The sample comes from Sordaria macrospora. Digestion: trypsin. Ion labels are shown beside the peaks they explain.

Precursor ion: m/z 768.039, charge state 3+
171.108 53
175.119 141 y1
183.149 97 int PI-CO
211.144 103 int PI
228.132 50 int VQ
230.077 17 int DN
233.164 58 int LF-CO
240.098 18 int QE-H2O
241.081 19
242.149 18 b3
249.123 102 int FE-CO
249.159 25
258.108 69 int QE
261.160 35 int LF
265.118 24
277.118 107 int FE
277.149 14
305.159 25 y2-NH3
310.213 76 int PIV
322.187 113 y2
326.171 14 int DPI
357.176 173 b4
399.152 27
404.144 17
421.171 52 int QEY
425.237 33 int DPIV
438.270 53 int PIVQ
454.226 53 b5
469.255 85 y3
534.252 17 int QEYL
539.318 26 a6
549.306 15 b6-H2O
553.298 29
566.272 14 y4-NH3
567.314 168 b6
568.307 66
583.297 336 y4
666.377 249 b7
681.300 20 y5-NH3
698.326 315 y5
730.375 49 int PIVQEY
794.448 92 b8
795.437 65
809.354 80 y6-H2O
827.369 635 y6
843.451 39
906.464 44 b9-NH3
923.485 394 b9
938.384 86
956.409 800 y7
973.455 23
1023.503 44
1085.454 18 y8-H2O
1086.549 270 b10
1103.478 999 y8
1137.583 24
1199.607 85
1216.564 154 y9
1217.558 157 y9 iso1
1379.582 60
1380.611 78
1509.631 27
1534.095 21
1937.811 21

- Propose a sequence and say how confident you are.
  LGADPIVQEYLFEEDNFFR
ID confidence: very strong, 99%